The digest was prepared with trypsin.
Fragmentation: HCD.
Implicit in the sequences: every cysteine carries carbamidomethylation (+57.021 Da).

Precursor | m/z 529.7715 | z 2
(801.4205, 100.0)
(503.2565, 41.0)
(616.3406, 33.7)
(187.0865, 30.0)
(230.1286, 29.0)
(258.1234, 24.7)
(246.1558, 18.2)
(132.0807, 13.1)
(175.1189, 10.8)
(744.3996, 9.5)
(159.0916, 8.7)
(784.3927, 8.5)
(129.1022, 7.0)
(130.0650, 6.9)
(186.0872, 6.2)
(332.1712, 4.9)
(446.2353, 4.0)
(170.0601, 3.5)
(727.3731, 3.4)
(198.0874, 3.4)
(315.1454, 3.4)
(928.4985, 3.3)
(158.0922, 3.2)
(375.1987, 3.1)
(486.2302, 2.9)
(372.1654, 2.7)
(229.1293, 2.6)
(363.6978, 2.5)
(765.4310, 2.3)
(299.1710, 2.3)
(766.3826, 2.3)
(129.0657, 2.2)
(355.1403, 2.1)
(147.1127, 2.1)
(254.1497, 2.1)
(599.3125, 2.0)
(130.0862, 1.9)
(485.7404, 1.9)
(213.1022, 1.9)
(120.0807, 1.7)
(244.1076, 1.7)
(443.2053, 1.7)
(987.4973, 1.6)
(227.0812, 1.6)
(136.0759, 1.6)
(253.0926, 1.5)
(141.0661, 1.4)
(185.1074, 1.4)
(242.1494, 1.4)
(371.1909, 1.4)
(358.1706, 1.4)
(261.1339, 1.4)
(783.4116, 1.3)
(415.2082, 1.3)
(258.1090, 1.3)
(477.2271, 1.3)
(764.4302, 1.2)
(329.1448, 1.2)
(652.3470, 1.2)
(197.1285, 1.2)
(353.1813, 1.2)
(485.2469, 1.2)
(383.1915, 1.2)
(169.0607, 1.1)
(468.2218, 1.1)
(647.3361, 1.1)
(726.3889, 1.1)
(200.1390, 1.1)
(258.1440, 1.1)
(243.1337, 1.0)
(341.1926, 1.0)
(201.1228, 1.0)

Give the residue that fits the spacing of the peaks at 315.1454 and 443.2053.
The residue mass of glutamine (Q) is 128.0586, which matches the gap of 128.0599.

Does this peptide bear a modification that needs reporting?
No reportable modification.

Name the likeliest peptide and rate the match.
1) AWGQLGAEAR [confident, 99%]

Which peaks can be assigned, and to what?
{"internal GA": 129.0657, "y(1)-NH3": 158.0922, "imm. W": 159.0916, "y(1)": 175.1189, "internal GQ": 186.0872, "y(2)-NH3": 229.1293, "a(2)": 230.1286, "internal QL": 242.1494, "internal WG": 244.1076, "y(2)": 246.1558, "internal GAE": 258.1090, "b(2)": 258.1234, "internal GQL": 299.1710, "b(3)": 315.1454, "internal GAEA": 329.1448, "y(3)-NH3": 358.1706, "y(7)-H2O²⁺": 363.6978, "internal LGAE": 371.1909, "internal WGQ": 372.1654, "y(3)": 375.1987, "a(4)": 415.2082, "b(4)": 443.2053, "y(4)": 446.2353, "y(5)-H2O": 485.2469, "y(9)-NH3²⁺": 485.7404, "y(5)-NH3": 486.2302, "y(5)": 503.2565, "y(6)-NH3": 599.3125, "y(6)": 616.3406, "y(7)-H2O": 726.3889, "y(7)-NH3": 727.3731, "y(7)": 744.3996, "y(8)-H2O": 783.4116, "y(8)-NH3": 784.3927, "y(8)": 801.4205, "y(9)": 987.4973}

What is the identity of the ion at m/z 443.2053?
mz=443.2053; ion=b(4); description=the first 4 residues (AWGQ), charge 1+